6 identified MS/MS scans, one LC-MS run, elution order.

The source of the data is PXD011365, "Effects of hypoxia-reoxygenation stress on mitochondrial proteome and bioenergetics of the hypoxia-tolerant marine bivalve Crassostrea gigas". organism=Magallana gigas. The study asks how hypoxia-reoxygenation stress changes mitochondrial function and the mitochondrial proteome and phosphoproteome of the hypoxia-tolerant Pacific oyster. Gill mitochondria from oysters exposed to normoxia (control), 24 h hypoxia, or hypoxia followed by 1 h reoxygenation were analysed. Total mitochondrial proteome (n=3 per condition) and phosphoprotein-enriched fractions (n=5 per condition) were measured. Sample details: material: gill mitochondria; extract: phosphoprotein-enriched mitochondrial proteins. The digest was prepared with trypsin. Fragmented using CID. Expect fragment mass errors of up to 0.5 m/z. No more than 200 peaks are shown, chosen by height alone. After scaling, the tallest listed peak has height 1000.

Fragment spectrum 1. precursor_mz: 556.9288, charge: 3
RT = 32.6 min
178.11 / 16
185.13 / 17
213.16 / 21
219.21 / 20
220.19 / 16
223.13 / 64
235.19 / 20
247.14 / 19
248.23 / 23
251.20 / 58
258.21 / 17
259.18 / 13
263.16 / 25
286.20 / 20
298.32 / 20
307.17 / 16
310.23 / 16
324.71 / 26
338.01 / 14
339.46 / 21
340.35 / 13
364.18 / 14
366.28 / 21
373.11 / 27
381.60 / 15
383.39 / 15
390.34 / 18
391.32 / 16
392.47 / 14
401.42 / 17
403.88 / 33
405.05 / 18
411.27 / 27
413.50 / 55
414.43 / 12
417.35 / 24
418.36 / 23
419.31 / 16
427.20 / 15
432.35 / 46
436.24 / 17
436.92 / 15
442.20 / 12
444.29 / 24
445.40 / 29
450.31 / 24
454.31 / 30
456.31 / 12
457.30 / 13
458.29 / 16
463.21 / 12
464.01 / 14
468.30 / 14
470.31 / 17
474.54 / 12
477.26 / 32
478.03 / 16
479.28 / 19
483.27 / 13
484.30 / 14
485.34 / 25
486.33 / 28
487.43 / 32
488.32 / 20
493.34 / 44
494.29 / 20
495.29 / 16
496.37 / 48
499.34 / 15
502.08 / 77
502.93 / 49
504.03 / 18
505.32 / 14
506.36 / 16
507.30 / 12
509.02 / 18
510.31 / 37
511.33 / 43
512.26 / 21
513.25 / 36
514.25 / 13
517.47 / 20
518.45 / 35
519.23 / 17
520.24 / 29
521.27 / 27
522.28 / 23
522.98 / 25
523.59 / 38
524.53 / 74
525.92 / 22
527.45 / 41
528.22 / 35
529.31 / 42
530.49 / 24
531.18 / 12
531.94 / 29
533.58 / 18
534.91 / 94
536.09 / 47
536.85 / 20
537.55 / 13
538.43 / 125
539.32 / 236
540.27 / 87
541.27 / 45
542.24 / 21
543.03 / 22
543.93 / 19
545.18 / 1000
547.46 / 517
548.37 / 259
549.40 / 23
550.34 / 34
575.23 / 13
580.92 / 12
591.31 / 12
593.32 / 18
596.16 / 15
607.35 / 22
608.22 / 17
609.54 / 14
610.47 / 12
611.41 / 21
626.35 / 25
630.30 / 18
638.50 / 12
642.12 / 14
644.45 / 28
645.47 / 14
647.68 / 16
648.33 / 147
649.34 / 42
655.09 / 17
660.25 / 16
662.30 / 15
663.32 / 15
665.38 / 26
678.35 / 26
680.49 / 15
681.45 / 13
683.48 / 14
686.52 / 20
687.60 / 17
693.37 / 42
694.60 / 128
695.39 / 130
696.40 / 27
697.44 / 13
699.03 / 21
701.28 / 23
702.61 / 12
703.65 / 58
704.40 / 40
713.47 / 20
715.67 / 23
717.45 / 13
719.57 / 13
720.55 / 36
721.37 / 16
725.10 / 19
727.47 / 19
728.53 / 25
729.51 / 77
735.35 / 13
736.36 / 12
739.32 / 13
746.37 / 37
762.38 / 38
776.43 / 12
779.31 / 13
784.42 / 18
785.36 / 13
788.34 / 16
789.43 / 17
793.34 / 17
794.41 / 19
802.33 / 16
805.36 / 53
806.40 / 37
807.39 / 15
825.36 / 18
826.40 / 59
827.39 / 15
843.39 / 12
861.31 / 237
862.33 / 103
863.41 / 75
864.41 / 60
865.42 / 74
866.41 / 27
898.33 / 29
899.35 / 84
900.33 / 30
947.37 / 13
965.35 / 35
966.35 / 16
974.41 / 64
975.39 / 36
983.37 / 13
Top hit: VYTGDAAQTNPTESSK
Conf.: 90%
Alternatives: none
Modifications: none
Elemental formula: C69H109N19O29
What each peak is:
mz,ion
263.16,b2
450.31,y4
607.35,b6
648.33,y6
649.34,y6+i
678.35,b7
762.38,y7

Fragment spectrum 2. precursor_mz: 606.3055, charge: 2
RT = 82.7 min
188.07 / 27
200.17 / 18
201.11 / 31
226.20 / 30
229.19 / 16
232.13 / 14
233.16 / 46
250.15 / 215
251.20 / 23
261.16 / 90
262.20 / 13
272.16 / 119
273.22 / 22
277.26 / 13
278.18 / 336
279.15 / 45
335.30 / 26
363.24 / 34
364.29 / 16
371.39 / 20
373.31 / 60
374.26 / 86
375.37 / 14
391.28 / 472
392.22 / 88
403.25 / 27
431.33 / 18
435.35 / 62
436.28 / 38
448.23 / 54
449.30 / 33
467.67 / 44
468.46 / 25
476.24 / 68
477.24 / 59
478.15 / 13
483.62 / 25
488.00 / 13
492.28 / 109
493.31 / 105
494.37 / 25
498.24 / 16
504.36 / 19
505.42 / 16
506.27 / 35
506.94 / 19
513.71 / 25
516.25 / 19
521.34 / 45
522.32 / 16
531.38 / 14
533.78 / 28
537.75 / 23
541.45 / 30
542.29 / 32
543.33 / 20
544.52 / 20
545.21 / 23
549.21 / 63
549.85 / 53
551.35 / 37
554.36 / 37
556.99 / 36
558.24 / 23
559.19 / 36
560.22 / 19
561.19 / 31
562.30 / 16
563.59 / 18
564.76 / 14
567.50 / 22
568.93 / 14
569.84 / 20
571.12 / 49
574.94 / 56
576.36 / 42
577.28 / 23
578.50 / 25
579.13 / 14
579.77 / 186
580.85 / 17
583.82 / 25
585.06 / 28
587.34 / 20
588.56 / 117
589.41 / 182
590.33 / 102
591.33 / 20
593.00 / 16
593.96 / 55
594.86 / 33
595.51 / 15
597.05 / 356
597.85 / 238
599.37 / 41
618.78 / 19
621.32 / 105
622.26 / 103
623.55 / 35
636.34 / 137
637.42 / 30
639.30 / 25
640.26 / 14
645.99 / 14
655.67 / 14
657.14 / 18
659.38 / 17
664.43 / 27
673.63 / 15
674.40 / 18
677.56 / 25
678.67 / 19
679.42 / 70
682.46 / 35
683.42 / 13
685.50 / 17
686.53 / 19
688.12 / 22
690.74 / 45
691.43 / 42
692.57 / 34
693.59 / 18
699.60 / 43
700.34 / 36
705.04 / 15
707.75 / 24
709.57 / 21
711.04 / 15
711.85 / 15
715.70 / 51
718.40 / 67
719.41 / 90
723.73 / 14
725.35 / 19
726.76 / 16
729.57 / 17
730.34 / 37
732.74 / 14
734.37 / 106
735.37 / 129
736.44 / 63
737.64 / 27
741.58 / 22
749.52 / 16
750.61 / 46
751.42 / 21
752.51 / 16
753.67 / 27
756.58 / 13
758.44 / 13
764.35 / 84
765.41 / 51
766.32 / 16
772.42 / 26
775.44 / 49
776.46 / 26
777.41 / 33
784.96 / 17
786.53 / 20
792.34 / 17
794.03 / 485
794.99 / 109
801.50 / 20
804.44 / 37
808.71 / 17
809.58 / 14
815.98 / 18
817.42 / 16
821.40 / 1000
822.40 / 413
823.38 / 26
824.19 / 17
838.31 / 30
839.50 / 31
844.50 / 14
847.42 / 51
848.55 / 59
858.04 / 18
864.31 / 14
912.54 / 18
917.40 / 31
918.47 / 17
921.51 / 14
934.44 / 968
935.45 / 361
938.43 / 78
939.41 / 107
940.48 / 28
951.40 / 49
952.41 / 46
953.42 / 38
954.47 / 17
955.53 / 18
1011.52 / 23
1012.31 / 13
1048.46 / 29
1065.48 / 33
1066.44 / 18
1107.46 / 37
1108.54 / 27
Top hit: NYLGQDFINK
Conf.: 99%
Alternatives: none
Modifications: none
Elemental formula: C55H82N14O17
What each peak is:
mz,ion
250.15,a2
261.16,y2
278.18,b2
363.24,a3
374.26,y3
375.37,y3+i
391.28,b3
392.22,b3+i
448.23,b4
521.34,y4
522.32,y4+i
558.24,b5-H2O
576.36,b5
597.05,precursor-H2O²⁺
636.34,y5
637.42,y5+i
764.35,y6
765.41,y6+i
804.44,y7-NH3
821.40,y7
822.40,y7+i
838.31,b7
934.44,y8
935.45,y8+i
951.40,b8
1048.46,b9-NH3
1065.48,b9
1066.44,b9+i

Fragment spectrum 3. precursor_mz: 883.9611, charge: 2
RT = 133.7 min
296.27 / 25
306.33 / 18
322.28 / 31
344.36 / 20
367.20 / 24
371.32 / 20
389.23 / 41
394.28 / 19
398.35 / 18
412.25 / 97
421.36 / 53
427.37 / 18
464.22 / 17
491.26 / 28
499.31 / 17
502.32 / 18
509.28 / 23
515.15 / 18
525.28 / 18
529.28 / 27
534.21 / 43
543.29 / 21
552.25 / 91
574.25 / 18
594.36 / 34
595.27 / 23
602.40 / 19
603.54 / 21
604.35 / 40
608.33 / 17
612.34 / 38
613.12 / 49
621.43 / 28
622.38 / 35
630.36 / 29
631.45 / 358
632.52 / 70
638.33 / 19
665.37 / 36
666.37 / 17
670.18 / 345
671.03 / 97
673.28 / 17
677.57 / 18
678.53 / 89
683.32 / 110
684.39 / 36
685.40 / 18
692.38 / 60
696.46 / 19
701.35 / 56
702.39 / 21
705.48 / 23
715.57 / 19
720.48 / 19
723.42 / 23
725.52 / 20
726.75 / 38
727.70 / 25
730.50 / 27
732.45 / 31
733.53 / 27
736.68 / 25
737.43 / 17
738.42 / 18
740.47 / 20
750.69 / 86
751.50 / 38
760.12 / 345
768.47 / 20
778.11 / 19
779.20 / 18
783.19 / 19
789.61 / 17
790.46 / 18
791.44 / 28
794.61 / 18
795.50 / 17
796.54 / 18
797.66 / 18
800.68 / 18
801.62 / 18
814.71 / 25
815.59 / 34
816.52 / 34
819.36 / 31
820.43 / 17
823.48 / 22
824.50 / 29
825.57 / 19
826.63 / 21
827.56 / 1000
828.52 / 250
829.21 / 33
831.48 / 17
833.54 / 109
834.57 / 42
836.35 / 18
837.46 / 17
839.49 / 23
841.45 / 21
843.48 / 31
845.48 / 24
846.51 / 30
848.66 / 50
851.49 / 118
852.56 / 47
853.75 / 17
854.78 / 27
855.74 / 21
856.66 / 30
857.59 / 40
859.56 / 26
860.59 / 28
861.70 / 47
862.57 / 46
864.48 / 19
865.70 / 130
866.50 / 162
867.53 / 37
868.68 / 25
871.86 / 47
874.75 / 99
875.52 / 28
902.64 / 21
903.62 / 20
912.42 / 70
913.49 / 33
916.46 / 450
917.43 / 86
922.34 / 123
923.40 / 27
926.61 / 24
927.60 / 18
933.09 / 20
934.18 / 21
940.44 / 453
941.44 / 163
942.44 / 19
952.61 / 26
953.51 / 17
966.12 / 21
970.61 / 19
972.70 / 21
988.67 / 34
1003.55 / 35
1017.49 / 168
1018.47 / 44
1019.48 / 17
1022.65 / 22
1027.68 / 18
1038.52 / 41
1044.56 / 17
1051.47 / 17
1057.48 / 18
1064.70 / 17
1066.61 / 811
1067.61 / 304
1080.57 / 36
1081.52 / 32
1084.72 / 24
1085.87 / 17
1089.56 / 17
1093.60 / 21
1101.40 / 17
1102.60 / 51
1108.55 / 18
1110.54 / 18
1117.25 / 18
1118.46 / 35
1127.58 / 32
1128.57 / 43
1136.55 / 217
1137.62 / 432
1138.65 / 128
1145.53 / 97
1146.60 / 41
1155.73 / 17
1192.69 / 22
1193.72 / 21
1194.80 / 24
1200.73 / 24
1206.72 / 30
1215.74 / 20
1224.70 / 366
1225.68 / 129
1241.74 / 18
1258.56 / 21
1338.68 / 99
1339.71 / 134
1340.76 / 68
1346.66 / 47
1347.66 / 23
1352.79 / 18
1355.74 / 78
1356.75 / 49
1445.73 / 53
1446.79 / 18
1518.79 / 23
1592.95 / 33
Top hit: FFLTLQTPPTSLDMR
Conf.: 90%
Alternatives: none
Modifications: none
Elemental formula: C81H127N19O23S
What each peak is:
mz,ion
491.26,b4-H2O
534.21,y4
594.36,a5
622.38,b5
732.45,b6-H2O
750.69,b6
751.50,b6+i
819.36,y7
820.43,y7+i
833.54,b7-H2O
851.49,b7
852.56,b7+i
874.75,precursor-H2O²⁺
916.46,y8
917.43,y8+i
1017.49,y9
1018.47,y9+i
1127.58,y10-H2O
1145.53,y10
1258.56,y11
1346.66,b12
1347.66,b12+i
1592.95,b14

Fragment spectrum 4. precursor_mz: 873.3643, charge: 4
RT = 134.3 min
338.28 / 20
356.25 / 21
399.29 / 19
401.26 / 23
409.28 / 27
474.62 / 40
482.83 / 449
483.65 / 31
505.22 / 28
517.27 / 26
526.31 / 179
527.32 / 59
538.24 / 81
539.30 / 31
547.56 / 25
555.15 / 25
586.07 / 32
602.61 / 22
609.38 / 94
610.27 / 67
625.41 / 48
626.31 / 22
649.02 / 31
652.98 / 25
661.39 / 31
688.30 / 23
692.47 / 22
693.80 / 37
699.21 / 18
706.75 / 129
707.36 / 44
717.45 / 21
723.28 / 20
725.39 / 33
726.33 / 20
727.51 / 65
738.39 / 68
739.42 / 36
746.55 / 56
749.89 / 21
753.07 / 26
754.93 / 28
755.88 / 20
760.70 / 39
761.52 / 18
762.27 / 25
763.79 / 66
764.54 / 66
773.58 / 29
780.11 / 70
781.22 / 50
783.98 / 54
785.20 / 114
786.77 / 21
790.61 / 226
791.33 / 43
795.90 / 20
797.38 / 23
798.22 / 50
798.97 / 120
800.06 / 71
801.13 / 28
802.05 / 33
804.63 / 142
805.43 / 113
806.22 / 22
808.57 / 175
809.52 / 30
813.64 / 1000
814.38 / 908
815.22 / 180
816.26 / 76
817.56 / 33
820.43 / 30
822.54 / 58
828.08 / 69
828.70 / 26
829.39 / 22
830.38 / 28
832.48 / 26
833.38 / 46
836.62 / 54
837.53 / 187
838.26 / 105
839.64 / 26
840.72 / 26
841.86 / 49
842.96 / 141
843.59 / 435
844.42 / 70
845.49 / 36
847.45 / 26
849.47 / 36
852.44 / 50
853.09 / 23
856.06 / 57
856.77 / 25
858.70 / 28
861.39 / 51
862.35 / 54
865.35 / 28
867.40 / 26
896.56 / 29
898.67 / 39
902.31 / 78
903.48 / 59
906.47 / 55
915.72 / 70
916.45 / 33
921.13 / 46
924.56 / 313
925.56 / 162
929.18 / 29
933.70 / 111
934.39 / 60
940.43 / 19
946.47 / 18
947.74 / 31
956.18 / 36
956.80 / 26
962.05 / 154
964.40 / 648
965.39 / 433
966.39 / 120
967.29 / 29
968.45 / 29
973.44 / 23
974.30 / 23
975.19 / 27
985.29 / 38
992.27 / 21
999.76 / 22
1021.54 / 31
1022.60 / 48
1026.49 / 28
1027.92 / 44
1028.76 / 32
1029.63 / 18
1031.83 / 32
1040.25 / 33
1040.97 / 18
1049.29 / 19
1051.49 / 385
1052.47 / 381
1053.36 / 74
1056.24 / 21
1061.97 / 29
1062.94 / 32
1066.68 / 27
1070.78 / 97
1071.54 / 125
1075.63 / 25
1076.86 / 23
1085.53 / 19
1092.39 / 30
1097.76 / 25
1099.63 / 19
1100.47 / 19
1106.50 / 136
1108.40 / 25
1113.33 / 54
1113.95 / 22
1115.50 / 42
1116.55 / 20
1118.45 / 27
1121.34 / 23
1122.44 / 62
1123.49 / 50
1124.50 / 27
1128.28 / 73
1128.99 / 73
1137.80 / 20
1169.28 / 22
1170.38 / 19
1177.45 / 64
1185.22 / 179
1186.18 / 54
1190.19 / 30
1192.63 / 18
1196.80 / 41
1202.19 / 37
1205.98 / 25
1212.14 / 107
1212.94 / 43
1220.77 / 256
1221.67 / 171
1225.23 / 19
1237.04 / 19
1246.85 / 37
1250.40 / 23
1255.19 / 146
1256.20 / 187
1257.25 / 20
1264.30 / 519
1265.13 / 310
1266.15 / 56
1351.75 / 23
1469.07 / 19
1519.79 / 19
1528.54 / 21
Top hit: SEGDFDHWFGAYNVGEDDVNNASPEEAEAYR
Conf.: 99%
Alternatives: none
Modifications: none
Elemental formula: C151H204N40O57
What each peak is:
mz,ion
338.28,y2
409.28,y3
482.83,y8²⁺
526.31,y9²⁺
538.24,y4
539.30,y4+i
609.38,y5
706.75,b12²⁺
738.39,y6
739.42,y6+i
813.64,b14²⁺
867.40,y7
924.56,y17-H2O²⁺
933.70,y17²⁺
964.40,y8
965.39,y8+i
1051.49,y9
1070.78,b19²⁺
1122.44,y10
1123.49,y10+i
1185.22,b21²⁺
1220.77,b22²⁺
1255.19,b23-H2O²⁺
1264.30,b23²⁺

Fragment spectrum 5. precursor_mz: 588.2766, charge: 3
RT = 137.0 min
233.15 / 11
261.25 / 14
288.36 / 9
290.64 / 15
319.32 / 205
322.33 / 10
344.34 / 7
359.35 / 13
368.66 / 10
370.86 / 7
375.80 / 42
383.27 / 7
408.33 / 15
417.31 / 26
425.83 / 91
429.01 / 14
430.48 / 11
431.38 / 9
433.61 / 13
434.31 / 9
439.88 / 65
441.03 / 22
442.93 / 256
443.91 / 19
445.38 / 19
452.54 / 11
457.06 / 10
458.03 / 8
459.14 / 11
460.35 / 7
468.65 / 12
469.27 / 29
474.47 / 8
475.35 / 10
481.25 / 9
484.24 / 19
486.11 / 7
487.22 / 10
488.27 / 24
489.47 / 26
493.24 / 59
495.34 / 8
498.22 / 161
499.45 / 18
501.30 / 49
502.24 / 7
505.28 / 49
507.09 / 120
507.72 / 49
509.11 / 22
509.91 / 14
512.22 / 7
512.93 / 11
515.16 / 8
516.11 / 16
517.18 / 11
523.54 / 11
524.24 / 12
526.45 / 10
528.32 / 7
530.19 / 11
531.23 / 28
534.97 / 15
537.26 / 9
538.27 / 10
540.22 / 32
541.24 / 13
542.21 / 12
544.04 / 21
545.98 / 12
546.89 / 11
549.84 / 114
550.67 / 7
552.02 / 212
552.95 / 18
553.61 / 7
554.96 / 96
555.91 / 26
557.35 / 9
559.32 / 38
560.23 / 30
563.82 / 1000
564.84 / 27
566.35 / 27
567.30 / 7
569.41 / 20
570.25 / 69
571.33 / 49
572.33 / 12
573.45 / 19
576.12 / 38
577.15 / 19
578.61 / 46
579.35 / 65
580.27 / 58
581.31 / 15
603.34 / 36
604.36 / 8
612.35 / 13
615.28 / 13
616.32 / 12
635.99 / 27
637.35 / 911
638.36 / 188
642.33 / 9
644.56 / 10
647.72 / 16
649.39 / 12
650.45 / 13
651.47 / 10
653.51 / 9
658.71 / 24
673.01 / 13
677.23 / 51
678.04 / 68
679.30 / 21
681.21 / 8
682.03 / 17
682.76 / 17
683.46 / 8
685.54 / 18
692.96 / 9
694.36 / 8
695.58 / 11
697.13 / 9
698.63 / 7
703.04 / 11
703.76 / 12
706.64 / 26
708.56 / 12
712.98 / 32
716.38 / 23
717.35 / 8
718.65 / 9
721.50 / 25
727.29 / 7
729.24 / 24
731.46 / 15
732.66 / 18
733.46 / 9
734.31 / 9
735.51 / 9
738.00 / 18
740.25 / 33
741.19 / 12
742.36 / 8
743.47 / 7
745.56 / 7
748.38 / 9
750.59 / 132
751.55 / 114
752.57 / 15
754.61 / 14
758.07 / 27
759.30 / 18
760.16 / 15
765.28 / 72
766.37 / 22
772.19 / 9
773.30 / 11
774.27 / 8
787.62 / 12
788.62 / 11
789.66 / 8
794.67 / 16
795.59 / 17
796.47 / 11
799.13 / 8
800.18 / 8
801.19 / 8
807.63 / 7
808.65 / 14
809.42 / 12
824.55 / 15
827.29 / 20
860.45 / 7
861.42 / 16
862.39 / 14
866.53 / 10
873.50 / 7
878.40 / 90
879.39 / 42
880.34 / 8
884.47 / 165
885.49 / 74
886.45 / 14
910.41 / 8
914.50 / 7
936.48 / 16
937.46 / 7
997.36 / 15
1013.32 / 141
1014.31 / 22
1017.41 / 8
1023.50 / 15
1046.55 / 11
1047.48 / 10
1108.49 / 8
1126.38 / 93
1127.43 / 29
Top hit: HDNNVC(+57.02)SWIPAFFR
Conf.: 99%
Alternatives: none
Modifications: carbamidomethylation on C6
Elemental formula: C80H111N23O21S
What each peak is:
mz,ion
319.32,y5²⁺
469.27,y3
498.22,b8-H2O²⁺
507.09,b8²⁺
540.22,y4
541.24,y4+i
554.96,b9-H2O²⁺
563.82,b9²⁺
637.35,y5
638.36,y5+i
721.50,b12²⁺
740.25,b6
741.19,b6+i
750.59,y6
1013.32,b8
1014.31,b8+i
1126.38,b9
1127.43,b9+i

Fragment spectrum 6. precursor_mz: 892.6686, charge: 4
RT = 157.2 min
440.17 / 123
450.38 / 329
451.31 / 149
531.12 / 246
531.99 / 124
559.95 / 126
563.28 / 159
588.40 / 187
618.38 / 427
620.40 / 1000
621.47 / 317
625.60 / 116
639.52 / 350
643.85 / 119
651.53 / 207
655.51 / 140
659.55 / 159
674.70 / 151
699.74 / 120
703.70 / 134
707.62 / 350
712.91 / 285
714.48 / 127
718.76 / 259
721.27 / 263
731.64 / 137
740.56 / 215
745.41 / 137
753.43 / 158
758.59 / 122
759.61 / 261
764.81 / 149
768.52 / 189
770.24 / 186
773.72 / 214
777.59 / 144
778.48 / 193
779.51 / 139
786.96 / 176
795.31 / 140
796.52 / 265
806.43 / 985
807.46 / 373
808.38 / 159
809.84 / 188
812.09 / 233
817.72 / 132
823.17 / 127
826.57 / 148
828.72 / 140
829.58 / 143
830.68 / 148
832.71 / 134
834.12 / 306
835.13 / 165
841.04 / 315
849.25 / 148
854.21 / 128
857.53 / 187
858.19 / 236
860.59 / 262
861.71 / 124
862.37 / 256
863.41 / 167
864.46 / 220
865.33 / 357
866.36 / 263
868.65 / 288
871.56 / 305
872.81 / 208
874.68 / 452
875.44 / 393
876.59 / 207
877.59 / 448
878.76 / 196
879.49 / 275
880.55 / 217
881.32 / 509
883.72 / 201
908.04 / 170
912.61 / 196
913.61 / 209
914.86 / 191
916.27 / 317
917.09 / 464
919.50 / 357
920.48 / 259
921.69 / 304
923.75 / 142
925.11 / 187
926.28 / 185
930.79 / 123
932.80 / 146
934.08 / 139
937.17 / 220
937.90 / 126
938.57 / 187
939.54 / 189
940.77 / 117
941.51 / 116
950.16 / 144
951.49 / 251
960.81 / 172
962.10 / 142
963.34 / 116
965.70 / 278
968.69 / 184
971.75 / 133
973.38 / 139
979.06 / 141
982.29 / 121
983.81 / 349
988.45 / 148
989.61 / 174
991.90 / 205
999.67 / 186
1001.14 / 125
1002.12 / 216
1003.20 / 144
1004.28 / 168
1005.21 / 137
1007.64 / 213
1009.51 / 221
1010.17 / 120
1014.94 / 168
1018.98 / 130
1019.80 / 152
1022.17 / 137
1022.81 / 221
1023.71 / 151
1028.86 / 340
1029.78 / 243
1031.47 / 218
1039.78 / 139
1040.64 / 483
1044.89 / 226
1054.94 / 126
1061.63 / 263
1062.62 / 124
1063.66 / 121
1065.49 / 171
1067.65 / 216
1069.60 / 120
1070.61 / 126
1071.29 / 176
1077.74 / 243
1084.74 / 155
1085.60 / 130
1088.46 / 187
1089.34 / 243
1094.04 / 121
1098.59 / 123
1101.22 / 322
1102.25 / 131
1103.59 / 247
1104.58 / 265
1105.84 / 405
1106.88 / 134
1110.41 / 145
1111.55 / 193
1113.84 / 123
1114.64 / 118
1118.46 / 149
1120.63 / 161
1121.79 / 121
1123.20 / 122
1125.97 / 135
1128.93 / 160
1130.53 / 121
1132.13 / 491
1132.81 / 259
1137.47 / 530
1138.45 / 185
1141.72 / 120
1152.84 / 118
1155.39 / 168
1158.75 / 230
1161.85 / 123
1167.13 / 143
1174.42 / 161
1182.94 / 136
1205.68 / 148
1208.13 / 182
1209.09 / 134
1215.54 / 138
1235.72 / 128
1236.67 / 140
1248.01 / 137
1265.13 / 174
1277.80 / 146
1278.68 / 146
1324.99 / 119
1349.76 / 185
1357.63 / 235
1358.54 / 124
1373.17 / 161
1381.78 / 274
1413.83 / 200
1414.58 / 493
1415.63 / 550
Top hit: (+42.01)-AYYGQQQGYQQGPPQGPPGMDPNFLWGIFQR
Conf.: 90%
Alternatives: none
Modifications: acetylation on the N-terminus
Elemental formula: C164H227N43O46S
What each peak is:
mz,ion
440.17,b3
450.38,y3
563.28,y4
620.40,y5
621.47,y5+i
639.52,y10²⁺
806.43,y6
807.46,y6+i
881.32,b7
916.27,y16²⁺
919.50,y7
920.48,y7+i
1028.86,y18²⁺
1077.74,y19²⁺
1105.84,y20²⁺
1357.63,b11
1358.54,b11+i
1381.78,b25²⁺
1414.58,b12